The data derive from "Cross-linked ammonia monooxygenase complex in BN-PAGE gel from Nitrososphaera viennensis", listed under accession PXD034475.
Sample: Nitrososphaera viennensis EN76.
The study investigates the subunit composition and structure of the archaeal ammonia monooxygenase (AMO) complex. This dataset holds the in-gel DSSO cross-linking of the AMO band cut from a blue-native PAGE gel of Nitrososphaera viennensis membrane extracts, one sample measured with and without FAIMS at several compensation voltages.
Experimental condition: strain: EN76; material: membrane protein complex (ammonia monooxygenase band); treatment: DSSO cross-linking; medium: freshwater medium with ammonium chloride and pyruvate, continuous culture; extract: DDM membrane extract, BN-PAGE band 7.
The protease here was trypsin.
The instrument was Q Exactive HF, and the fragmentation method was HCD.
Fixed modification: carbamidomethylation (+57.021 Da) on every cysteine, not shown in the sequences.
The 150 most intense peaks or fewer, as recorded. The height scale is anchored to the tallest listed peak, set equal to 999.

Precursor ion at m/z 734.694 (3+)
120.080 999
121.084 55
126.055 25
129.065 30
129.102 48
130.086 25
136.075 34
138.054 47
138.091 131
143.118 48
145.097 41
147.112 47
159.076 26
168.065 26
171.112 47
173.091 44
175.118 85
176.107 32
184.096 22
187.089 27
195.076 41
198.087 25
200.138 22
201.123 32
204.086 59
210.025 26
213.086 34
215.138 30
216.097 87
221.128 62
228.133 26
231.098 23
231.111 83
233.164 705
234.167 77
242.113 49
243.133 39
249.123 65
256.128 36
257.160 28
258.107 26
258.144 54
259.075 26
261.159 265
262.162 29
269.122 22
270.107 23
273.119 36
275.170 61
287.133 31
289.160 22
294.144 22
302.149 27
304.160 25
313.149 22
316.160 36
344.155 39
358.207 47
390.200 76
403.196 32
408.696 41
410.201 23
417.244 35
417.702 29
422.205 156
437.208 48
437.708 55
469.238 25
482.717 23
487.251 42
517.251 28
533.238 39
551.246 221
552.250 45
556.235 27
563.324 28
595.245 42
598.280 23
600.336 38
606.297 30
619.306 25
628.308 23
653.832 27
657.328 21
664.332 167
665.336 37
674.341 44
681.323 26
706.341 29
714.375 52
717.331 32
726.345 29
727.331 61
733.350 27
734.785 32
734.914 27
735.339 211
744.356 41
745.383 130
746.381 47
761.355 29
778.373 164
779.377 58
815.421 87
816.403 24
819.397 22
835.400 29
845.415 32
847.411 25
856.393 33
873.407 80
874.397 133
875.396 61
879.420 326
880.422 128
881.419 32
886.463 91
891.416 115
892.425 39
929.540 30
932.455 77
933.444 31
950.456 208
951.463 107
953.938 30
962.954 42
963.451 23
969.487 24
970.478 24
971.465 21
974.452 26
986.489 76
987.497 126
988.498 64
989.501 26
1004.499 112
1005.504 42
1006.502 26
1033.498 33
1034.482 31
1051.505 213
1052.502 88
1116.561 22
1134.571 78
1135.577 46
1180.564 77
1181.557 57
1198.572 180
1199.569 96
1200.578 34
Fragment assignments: 120.080 is F immonium, 121.084 is F immonium isotope, 129.065 is internal GA, 129.102 is y1-H2O, 130.086 is y1-NH3, 138.091 is y2++, 143.118 is internal GI-CO, 145.097 is internal TA-CO, 147.112 is y1, 159.076 is internal TG, 171.112 is internal GI, 173.091 is internal TA, 198.087 is internal NT-H2O, 200.138 is internal NI-CO, 213.086 is internal ET-H2O, 215.138 is internal IE-CO, 216.097 is internal NT, 221.128 is internal FT-CO, 228.133 is internal NI, 231.098 is internal ET, 231.111 is internal FT-H2O, 233.164 is a2, 234.167 is a2 isotope, 243.133 is internal IE, 249.123 is internal FT, 257.160 is y2-H2O, 258.144 is y2-NH3, 261.159 is b2, 262.162 is b2 isotope, 269.122 is internal ANT-H2O, 273.119 is internal NTG, 275.170 is y2, 287.133 is internal ANT, 344.155 is internal TGAN, 358.207 is y3-CH4SO, 390.200 is b3, 422.205 is y3, 487.251 is y4-CH4SO, 517.251 is y9-H2O++, 533.238 is y4-H2O, 551.246 is y4, 552.250 is y4 isotope, 600.336 is y5-CH4SO, 619.306 is b6, 664.332 is y5, 665.336 is y5 isotope, 714.375 is y6-CH4SO, 778.373 is y6, 779.377 is y6 isotope, 815.421 is y7-CH4SO, 819.397 is y15-NH3++, 847.411 is y16-H2O++, 873.407 is b9-H2O, 874.397 is b9-NH3, 875.396 is b9-NH3 isotope, 879.420 is y7, 880.422 is y7 isotope, 881.419 is y7 2nd isotope, 886.463 is y8-CH4SO, 891.416 is b9, 892.425 is b9 isotope, 932.455 is y8-H2O, 950.456 is y8, 951.463 is y8 isotope, 962.954 is y18-NH3++, 963.451 is y18-NH3++ isotope, 971.465 is y18++, 986.489 is b10-H2O, 1004.499 is b10, 1005.504 is b10 isotope, 1006.502 is b10 2nd isotope, 1033.498 is y9-H2O, 1034.482 is y9-NH3, 1051.505 is y9, 1052.502 is y9 isotope, 1134.571 is y10-CH4SO, 1135.577 is y10-CH4SO isotope, 1180.564 is y10-H2O, 1198.572 is y10, 1199.569 is y10 isotope, 1200.578 is y10 2nd isotope
What it could be:
- FIETGANTGIFTATNIEM[+15.9949]QK, probability 99%
PTMs: oxidation on M18
Chemical formula: C96H152N24O33S
Monoisotopic mass: 2201.0674 Da
Matched intensity: 73%
Backbone bonds with an ion: 14 of 19
Source protein: Uncharacterized protein (NVIE_016740, A0A060HS03)
Position in protein: 538-557
Species: Nitrososphaera viennensis
Observed mass: 2201.060 Da
Residues the ladder does not order: F1-I2, T4-A6, N7-G9